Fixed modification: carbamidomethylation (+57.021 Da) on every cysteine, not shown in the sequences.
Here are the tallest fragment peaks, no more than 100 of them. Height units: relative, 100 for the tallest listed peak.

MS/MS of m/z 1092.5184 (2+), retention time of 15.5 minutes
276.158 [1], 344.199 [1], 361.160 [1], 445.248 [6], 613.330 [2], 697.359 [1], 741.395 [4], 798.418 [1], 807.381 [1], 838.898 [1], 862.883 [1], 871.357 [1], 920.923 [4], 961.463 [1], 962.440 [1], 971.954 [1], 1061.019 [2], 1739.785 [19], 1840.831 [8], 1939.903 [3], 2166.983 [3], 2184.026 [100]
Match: LMVTPAQGYSNSQAM(ox)EALEK (very likely)
PTMs: oxidation on M15
Matched intensity: 92%
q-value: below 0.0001
Protein match: Transporter, hydrophobe/amphiphile efflux-1 (HAE1) family (Amuc_2042, B2UP81)
Taxon: Akkermansia muciniphila
Observed mass: 2183.022 Da
Order taken from the database: L1-M2, P5-A6, S10-Q13, A14-L18, E19-K20
Ions assigned:
y2 276.158
b3 344.199
b4 445.248
b6 613.330
b7 741.395
b8 798.418
y7 807.381
y17(2+) 920.923
b9 961.463
y16 1739.785
y17 1840.831
y18 1939.903
prec 2184.026

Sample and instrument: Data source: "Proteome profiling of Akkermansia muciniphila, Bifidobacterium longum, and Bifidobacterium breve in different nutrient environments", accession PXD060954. Derived from Akkermansia muciniphila ATCC BAA-835. Protein digestion was performed with trypsin. MS instrument: timsTOF Pro.